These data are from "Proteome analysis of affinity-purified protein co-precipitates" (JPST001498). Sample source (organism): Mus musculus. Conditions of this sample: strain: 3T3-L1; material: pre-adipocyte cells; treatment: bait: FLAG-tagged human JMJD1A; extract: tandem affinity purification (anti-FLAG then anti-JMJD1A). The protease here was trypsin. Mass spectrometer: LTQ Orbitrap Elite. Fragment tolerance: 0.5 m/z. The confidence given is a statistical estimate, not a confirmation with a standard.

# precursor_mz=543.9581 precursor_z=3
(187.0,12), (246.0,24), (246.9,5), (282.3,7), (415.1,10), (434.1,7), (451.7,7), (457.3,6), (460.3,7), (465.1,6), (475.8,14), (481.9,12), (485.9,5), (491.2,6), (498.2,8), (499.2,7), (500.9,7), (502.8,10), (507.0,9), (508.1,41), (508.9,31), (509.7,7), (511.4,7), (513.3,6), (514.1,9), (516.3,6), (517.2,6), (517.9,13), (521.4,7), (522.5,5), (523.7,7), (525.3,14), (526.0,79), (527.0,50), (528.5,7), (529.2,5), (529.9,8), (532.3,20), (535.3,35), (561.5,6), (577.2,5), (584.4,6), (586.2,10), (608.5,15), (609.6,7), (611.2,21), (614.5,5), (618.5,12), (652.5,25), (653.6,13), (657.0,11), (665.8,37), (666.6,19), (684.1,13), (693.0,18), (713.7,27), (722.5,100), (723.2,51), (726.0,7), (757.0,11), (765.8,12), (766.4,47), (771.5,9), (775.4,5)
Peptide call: VSLDEALQRGTVDAR, 99%
PTMs: none; Formula: C67H116N22O25; Calculated monoisotopic mass: 1628.8482 Da; Error: +2.6 ppm; Explained intensity: 37%; Bonds covered: 10 of 14; Order not shown by the fragments: E5-A6, Q8-R9, V12-D13, A14-R15
Peak annotations:
- y13++, 722.5
- y9++, 508.1
- y12++, 665.8
- b10++, 535.3
- y2, 246.0
- b13++, 693.0
- y11++, 608.5
- b13-H2O++, 684.1
- b2, 187.0
- y14++, 765.8
- y6, 618.5
- y12-H2O++, 657.0
- b4, 415.1
- b11++, 586.2
- b9++, 507.0
- y8++, 451.7
- y4, 460.3
- y5, 561.5